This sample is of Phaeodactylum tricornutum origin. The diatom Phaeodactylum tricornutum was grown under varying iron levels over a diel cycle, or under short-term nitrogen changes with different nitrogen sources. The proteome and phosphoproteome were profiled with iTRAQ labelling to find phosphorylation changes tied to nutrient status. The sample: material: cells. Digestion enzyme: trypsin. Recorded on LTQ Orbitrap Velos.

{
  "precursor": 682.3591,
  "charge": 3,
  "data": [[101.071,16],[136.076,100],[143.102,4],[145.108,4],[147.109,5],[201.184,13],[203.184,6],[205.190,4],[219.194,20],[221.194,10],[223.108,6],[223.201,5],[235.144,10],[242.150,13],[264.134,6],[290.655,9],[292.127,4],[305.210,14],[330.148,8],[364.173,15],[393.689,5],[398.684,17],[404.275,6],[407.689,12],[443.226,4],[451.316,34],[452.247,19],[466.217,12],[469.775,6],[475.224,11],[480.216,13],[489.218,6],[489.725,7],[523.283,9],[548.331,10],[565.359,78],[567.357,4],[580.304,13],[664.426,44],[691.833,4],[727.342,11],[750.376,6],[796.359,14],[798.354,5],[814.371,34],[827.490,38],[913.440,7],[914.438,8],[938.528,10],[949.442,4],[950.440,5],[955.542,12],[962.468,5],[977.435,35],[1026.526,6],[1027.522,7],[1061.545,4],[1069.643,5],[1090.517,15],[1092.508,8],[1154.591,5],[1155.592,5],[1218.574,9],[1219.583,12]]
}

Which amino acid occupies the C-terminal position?
K, that is, lysine.

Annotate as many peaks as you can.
[(451.316, "y1"), (565.359, "y2"), (664.426, "y3"), (827.490, "y4"), (955.542, "y5"), (452.247, "b1"), (523.283, "b2"), (580.304, "b3"), (727.342, "b4"), (814.371, "b5"), (977.435, "b6"), (1090.517, "b7"), (1218.574, "b8"), (548.331, "y2-17"), (938.528, "y5-17"), (750.376, "b5-64"), (796.359, "b5-18"), (913.440, "b6-64"), (1026.526, "b7-64"), (949.442, "a6"), (242.150, "int. LQ"), (264.134, "int. QY-28"), (292.127, "int. QY"), (101.071, "imm Q"), (136.076, "imm Y"), (305.210, "intact tag"), (1027.522, "b7-64 iso1"), (1219.583, "b8 iso1")]

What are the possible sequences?
[iTRAQ8plex]-M[Oxidation]AGM[Oxidation]SYLQYVNK[iTRAQ8plex]
Estimated confidence: 99%

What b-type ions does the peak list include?
b1, b2, b3, b4, b5, b6, b7 and b8.

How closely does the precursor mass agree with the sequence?
Calculated m/z: 682.3600; error: -1.4 ppm.

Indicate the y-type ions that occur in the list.
y1, y2, y3, y4 and y5.

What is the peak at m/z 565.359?
The ion y2 accounts for m/z 565.359: the last 2 residues (NK), charge 1+.